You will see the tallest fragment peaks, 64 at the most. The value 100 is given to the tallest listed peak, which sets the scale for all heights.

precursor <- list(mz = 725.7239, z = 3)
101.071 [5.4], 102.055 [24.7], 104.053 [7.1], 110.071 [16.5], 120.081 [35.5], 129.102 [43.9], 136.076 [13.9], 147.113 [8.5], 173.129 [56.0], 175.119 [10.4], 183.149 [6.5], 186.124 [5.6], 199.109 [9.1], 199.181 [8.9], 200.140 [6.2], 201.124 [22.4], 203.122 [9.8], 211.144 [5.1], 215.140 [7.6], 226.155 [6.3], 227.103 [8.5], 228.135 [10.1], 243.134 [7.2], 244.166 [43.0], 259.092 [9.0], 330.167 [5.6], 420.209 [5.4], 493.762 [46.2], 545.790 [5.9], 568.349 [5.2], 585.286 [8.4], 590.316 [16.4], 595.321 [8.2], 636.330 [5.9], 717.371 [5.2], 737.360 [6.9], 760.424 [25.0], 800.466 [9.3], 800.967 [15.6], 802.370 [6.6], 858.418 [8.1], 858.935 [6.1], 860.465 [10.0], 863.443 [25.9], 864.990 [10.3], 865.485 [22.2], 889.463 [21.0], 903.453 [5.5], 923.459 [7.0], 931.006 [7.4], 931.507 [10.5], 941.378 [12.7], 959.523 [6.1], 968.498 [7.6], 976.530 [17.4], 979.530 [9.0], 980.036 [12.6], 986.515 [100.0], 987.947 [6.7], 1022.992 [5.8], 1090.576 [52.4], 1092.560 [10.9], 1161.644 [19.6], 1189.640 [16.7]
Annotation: immonium E = 102.055, immonium M = 104.053, immonium F = 120.081, y(1)-H2O = 129.102, y(1) = 147.113, SL-CO internal = 173.129, PE-CO internal = 199.109, LN-CO internal = 200.140, SL internal = 201.124, a(2) = 203.122, LE-CO internal = 215.140, PE internal = 227.103, LN internal = 228.135, LE internal = 243.134, SLE internal = 330.167, y(4) = 420.209, y(10)²⁺ = 493.762, b(9)²⁺ = 545.790, y(6) = 590.316, b(10)²⁺ = 595.321, b(6)-NH3 = 717.371, y(8) = 760.424, b(7) = 863.443, y(9) = 889.463, y(10)-H2O = 968.498, b(8) = 976.530, y(10) = 986.515, b(9) = 1090.576, a(10) = 1161.644, b(10) = 1189.640
First choice: MVFRSLELNVPEGIGLSGEK (90%)
Elemental formula: C96H159N25O30S; Explained intensity: 65%; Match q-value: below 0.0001; Protein match: ATP-grasp domain-containing protein (Amuc_0730, B2UQ32); Protein's organism: Akkermansia muciniphila; Observed mass: 2174.150 Da

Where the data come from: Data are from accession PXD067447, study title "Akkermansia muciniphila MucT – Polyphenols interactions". The sample was prepared from Akkermansia muciniphila ATCC BAA-835. Enzyme used for proteolysis: trypsin. Spectra were recorded on Orbitrap Exploris 480 using HCD fragmentation.